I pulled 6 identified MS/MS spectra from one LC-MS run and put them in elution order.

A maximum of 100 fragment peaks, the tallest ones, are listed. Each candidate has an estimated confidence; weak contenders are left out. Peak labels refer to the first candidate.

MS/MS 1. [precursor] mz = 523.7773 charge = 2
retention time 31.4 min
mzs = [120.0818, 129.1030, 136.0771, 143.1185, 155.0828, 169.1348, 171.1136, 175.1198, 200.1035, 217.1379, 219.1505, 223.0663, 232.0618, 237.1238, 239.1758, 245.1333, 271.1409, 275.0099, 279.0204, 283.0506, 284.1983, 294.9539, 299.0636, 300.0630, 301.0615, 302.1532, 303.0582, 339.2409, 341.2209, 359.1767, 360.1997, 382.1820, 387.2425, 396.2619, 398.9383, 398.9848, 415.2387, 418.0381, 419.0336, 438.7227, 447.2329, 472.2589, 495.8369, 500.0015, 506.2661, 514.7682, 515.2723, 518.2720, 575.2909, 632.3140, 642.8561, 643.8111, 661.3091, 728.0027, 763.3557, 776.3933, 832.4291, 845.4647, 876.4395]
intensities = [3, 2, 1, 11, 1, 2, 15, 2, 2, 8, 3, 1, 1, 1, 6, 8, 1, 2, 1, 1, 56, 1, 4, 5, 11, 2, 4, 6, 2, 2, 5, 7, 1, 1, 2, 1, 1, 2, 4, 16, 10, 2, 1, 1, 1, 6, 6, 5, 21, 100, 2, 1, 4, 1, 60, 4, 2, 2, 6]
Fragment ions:
y1 +R	175.1198
y4 +GGA	360.1997
y5 +S	447.2329
y6 +A	518.2720
y7 +G	575.2909
y8 +G	632.3140
y9 +M	763.3557
y9^2+	382.1820
y10 +L	876.4395
y10^2+	438.7227
b2 +GL	171.1136
b3 +L	284.1983
b4 +M	415.2387
b5 +G	472.2589
a2	143.1185
a4	387.2425
prec-H2O^2+	514.7682
internal LM-CO	217.1379
internal LM	245.1333
internal LMG	302.1532
internal LMGG	359.1767
prec-H2O^2+ isotope	515.2723
Call: GLLMGGASGGAR [99%]
Chemical formula: C42H75N15O14S
Theoretical neutral mass: 1045.5339 Da
Error: +5.9 ppm
From protein: Basal cell adhesion molecule (BCAM, P50895)
Protein positions: 607-618

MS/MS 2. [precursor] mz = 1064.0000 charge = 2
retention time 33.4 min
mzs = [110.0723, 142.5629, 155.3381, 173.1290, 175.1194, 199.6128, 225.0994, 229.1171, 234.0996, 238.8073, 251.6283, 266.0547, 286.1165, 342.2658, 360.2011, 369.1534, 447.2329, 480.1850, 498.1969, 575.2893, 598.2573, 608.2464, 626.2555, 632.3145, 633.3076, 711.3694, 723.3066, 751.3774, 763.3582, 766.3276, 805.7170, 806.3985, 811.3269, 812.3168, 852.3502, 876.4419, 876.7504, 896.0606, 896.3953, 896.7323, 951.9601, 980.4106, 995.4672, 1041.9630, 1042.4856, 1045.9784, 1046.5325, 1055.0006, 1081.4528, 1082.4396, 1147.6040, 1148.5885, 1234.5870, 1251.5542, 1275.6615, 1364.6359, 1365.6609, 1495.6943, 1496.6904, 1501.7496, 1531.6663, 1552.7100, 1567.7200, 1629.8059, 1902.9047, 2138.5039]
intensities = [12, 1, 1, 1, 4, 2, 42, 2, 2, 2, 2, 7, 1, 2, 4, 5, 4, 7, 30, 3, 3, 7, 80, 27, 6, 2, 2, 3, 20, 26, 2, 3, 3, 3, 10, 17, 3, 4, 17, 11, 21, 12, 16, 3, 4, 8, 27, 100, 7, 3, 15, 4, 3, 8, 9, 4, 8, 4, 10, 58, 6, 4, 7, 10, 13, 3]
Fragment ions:
y1 +R	175.1194
y4 +GGA	360.2011
y5 +S	447.2329
y7 +GA	575.2893
y8 +G	632.3145
y9 +M	763.3582
y10 +L	876.4419
y13 +TGL	1147.6040
y14 +Q	1275.6615
y16 +PE	1501.7496
y16^2+	751.3774
y17 +Q	1629.8059
y20 +GSE	1902.9047
y20^2+	951.9601
y21^2+ +S	995.4672
b2 +HS	225.0994
b4 +GS	369.1534
b5 +E	498.1969
b6 +Q	626.2555
b7 +P	723.3066
b8 +E	852.3502
b9 +Q	980.4106
b10 +T	1081.4528
b12 +GL	1251.5542
b13 +L	1364.6359
b14 +M	1495.6943
b15 +G	1552.7100
y17-H2O^2+	806.3985
b5-H2O	480.1850
b6-H2O	608.2464
a6	598.2573
prec-H2O^2+	1055.0006
imm. H	110.0723
Call: HSGSEQPEQTGLLMGGASGGAR [99%]
Chemical formula: C85H139N29O33S
Theoretical neutral mass: 2125.9811 Da
Error: +2.1 ppm
From protein: Basal cell adhesion molecule (BCAM, P50895)
Protein positions: 597-618

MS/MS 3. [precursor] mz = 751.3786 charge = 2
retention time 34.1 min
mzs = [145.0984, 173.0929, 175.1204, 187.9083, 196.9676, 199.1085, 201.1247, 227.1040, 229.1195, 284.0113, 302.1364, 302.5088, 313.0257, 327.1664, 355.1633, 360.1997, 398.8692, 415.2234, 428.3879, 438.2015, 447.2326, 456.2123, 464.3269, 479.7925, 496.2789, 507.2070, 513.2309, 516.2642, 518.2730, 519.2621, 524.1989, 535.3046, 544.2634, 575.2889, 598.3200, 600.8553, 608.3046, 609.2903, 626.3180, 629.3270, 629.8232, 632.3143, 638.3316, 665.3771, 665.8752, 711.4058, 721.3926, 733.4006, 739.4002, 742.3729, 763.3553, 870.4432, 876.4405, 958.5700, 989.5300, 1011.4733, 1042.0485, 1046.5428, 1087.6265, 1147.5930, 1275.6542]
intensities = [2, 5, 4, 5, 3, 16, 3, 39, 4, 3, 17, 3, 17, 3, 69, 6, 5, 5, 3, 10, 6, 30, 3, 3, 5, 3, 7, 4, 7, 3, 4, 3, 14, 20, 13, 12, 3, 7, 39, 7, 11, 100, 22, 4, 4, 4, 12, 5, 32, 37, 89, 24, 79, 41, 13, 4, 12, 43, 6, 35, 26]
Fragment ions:
y1 +R	175.1204
y4 +GGA	360.1997
y5 +S	447.2326
y6 +A	518.2730
y7 +G	575.2889
y8 +G	632.3143
y9 +M	763.3553
y10 +L	876.4405
y11 +L	989.5300
y12 +G	1046.5428
y13 +T	1147.5930
y14 +Q	1275.6542
y14^2+	638.3316
b2 +PE	227.1040
b3 +Q	355.1633
b4 +T	456.2123
b5 +G	513.2309
b6 +L	626.3180
b7 +L	739.4002
b8 +M	870.4432
y14-H2O^2+	629.3270
y14-NH3^2+	629.8232
b4-H2O	438.2015
b6-H2O	608.3046
b6-NH3	609.2903
b7-H2O	721.3926
a2	199.1085
a3	327.1664
a6	598.3200
a7	711.4058
prec-H2O^2+	742.3729
Call: PEQTGLLMGGASGGAR [99%]
Chemical formula: C61H104N20O22S
Theoretical neutral mass: 1500.7355 Da
Error: +4.8 ppm
From protein: Basal cell adhesion molecule (BCAM, P50895)
Protein positions: 603-618

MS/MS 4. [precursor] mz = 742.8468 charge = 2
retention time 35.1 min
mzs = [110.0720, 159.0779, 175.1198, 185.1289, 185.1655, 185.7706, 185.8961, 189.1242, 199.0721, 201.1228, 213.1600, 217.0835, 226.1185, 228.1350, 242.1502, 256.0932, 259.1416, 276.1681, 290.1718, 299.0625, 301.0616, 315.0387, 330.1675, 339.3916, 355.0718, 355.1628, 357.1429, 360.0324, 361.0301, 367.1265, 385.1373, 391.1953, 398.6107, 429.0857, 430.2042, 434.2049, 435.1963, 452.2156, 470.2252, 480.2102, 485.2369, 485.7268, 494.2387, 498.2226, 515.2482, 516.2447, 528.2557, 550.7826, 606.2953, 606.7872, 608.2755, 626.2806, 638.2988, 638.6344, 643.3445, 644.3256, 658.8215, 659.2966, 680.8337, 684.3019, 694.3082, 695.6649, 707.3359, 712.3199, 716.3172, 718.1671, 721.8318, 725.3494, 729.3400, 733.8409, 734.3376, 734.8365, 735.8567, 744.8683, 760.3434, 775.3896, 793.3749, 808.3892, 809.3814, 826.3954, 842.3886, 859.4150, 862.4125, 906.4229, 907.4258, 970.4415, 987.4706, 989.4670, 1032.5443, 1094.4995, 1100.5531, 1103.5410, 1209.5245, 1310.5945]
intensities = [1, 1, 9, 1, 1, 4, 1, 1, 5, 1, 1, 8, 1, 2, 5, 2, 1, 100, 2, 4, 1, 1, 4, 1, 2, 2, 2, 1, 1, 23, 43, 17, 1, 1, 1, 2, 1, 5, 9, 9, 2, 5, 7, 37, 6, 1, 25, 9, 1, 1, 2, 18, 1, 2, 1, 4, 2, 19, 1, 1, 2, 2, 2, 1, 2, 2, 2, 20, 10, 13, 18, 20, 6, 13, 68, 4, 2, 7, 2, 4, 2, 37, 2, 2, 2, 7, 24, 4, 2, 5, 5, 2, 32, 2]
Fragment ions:
y1 +R	175.1198
y2 +T	276.1681
y3 +D	391.1953
y4 +H	528.2557
y5 +M	659.2966
y6 +T	760.3434
y7 +V	859.4150
y8 +Q	987.4706
y8^2+	494.2387
y9 +L	1100.5531
y9^2+	550.7826
y11^2+ +SE	658.8215
b3 +[Gln->pyro-Glu]-QGS	256.0932
b4 +E	385.1373
b5 +L	498.2226
b6 +Q	626.2806
b7 +V	725.3494
b8 +T	826.3954
b10 +MH	1094.4995
b11 +D	1209.5245
y2-NH3	259.1416
y7-NH3	842.3886
y8-NH3	970.4415
y8-H2O^2+	485.2369
y8-NH3^2+	485.7268
y10-H2O^2+	606.2953
y10-NH3^2+	606.7872
b4-H2O	367.1265
b5-H2O	480.2102
b6-H2O	608.2755
b7-H2O	707.3359
b8-H2O	808.3892
a4	357.1429
a5	470.2252
prec-H2O^2+	733.8409
prec-NH3^2+	734.3376
internal SE-H2O	199.0721
internal VT	201.1228
internal SE	217.0835
internal QV	228.1350
internal LQ	242.1502
internal SEL	330.1675
imm. H	110.0720
prec-NH3^2+ isotope	734.8365
Call: [Gln->pyro-Glu]-QGSELQVTMHDTR [99%]
Chemical formula: C60H97N19O23S
Theoretical neutral mass: 1483.6725 Da
Error: +4.4 ppm
From protein: Basal cell adhesion molecule (BCAM, P50895)
Protein positions: 84-96

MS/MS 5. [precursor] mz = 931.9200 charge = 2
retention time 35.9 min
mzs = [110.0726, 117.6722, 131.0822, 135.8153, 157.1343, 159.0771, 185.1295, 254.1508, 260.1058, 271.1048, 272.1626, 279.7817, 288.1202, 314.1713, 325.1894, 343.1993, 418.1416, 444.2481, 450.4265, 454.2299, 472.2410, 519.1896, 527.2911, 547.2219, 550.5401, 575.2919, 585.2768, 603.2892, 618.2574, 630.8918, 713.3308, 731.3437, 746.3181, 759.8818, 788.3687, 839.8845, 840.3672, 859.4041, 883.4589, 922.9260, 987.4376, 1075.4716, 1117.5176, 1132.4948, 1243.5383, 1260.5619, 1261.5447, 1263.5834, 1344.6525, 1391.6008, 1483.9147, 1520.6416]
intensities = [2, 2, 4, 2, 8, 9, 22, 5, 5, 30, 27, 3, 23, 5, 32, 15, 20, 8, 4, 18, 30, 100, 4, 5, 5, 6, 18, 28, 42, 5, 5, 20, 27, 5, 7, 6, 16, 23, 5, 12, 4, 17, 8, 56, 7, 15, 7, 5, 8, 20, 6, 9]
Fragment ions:
y2 +HD	271.1048
y3 +M[Oxidation]	418.1416
y4 +T	519.1896
y5 +V	618.2574
y6 +Q	746.3181
y7 +L	859.4041
y9 +SE	1075.4716
y10 +G	1132.4948
y11 +Q	1260.5619
y12 +M	1391.6008
y13 +E	1520.6416
b2 +LA	185.1295
b3 +S	272.1626
b4 +A	343.1993
b5 +E	472.2410
b6 +M	603.2892
b7 +Q	731.3437
b8 +G	788.3687
b11 +SEL	1117.5176
b13 +QV	1344.6525
y11-NH3	1243.5383
b3-H2O	254.1508
b4-H2O	325.1894
b5-H2O	454.2299
b6-H2O	585.2768
b7-H2O	713.3308
a2	157.1343
a5	444.2481
a6	575.2919
prec-H2O^2+	922.9260
internal AS-CO	131.0822
internal AS	159.0771
internal MQ	260.1058
internal SAE	288.1202
imm. H	110.0726
Call: LASAEMQGSELQVTM[Oxidation]HD [99%]
Chemical formula: C75H123N21O30S2
Theoretical neutral mass: 1861.8186 Da
Error: +3.7 ppm
From protein: Basal cell adhesion molecule (BCAM, P50895)
Protein positions: 78-94

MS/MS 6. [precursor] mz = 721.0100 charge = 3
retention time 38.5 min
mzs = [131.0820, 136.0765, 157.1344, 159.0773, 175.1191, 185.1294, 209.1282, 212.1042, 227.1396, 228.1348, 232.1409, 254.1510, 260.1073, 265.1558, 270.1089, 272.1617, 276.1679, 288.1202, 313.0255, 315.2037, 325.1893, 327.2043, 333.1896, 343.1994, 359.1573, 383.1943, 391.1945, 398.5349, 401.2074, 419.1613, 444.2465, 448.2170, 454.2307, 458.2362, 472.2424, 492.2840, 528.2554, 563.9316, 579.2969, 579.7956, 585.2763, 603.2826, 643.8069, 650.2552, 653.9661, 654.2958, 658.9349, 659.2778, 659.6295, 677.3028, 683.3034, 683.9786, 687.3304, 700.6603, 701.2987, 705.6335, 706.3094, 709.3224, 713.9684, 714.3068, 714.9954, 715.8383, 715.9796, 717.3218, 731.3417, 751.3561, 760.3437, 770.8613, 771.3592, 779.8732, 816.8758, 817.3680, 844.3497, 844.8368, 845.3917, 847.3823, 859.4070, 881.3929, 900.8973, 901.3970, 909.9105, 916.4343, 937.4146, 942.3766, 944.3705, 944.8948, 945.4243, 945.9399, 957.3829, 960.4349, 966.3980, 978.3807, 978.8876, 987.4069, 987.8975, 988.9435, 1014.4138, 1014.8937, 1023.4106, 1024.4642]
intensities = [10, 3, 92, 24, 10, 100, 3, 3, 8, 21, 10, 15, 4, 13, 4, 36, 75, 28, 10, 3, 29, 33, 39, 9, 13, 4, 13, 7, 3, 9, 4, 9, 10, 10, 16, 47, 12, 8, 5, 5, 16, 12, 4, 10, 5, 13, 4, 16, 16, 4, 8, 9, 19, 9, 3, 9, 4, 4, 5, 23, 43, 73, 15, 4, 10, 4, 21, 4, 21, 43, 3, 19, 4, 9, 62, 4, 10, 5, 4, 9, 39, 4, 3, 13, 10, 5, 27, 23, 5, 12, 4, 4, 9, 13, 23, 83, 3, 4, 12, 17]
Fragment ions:
y2 +RG	232.1409
y3 +T	333.1896
y4 +D	448.2170
y5 +H	585.2763
y7 +TM	817.3680
y8 +V	916.4343
y10^2+ +LQ	579.2969
y12^2+ +SE	687.3304
y13^2+ +G	715.8383
y14^2+ +Q	779.8732
y15^2+ +M	845.3917
y16^2+ +E	909.9105
y17^2+ +A	945.4243
y18^2+ +S	988.9435
y18^3+	659.6295
y19^2+ +A	1024.4642
b2 +LA	185.1294
b3 +S	272.1617
b4 +A	343.1994
b5 +E	472.2424
b6 +M	603.2826
b7 +Q	731.3417
y14-H2O^2+	770.8613
y14-NH3^2+	771.3592
y16-NH3^2+	901.3970
b3-H2O	254.1510
b4-H2O	325.1893
b5-H2O	454.2307
b10-NH3	987.4069
a2	157.1344
a4	315.2037
a5	444.2465
internal AS-CO	131.0820
internal AS	159.0773
internal QV	228.1348
internal MQ	260.1073
internal SAE-H2O	270.1089
internal SAE	288.1202
internal ASAE	359.1573
internal SAEM	419.1613
y10^2+ isotope	579.7956
Call: LASAEMQGSELQVTMHDTRG [99%]
Chemical formula: C87H145N27O33S2
Theoretical neutral mass: 2159.9940 Da
Error: +6.6 ppm
From protein: Basal cell adhesion molecule (BCAM, P50895)
Protein positions: 78-97

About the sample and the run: The biological material was derived from Homo sapiens. The technique used to fragment the peptides was HCD.